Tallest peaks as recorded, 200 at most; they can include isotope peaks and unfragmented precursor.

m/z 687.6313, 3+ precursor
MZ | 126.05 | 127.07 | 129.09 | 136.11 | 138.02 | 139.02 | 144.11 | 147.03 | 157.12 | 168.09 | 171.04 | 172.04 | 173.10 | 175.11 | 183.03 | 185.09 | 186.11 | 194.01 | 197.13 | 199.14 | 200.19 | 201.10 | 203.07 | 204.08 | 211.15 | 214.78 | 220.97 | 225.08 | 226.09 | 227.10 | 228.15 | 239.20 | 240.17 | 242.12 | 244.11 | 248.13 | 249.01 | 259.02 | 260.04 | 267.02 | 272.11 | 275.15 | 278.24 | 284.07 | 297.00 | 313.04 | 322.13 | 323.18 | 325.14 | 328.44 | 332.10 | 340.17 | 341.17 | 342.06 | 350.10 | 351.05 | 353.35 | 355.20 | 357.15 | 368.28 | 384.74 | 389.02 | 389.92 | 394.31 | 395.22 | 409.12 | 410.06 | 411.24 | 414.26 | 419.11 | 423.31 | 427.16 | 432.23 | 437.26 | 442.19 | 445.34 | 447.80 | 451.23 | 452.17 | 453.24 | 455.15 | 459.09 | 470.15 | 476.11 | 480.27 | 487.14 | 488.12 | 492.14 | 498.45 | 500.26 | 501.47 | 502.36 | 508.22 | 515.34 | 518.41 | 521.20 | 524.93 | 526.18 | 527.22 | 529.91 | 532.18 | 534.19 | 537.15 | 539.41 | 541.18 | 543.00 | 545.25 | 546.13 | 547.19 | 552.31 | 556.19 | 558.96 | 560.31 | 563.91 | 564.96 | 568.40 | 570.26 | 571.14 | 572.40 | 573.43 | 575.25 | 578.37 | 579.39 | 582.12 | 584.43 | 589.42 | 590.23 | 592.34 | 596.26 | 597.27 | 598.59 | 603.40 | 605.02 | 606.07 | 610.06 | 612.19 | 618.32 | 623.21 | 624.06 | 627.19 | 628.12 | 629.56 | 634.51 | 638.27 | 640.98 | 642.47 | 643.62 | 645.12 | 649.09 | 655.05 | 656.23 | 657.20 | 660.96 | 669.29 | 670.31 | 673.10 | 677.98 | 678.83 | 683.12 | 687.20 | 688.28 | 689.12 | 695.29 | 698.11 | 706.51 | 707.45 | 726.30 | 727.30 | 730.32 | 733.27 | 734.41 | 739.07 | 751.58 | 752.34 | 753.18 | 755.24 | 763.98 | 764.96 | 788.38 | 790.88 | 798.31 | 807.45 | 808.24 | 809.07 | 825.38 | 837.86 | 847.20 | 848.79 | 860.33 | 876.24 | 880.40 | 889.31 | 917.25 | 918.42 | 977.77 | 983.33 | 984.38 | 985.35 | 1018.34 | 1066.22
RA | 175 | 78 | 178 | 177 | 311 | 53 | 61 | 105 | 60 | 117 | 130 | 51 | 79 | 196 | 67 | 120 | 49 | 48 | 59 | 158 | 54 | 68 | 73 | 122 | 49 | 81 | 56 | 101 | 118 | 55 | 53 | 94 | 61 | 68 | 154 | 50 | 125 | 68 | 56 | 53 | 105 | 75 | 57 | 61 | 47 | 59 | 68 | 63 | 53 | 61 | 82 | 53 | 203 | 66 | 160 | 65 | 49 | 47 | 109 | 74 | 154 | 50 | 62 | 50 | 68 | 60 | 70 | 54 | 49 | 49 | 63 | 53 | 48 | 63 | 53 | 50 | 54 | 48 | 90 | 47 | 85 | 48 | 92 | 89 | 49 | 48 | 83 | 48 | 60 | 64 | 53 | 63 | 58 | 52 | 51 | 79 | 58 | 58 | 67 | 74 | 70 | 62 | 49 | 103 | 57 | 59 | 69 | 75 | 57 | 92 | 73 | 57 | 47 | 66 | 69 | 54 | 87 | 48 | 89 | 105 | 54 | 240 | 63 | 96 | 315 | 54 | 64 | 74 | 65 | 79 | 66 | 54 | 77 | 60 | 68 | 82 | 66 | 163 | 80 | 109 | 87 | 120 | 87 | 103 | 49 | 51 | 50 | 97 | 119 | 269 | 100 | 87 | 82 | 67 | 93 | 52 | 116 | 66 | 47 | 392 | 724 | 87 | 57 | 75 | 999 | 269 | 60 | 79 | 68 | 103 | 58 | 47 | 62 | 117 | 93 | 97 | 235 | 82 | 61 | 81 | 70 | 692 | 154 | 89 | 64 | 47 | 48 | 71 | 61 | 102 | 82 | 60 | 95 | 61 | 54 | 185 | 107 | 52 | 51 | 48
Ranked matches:
  ET(ph)HSDGPEQCELVQRPR (60%)
  ETHS(ph)DGPEQCELVQRPR (35%)
These differ only in where the modification sits.
Observed mass: 2059.872 Da
Fragment assignments, taking the likeliest candidate: 175.11 (y1) | 272.11 (y2) | 350.10 (b3-H3PO4) | 584.43 (y15+++) | 629.56 (y10++) | 638.27 (b11-H2O++ or y5-NH3) | 677.98 (y11++) | 706.51 (y12++) | 763.98 (y13++) | 807.45 (y14++) | 876.24 (y15++)

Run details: Species: Mus musculus. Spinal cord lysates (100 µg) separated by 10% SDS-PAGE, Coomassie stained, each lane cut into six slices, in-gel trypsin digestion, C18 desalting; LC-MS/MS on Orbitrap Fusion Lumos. Sample details: material: spinal cord lysate; extract: SDS-PAGE gel slice, in-gel trypsin digest. Analysis was carried out on Orbitrap Fusion Lumos. Fragment masses are of low resolution, good to about 0.5 m/z.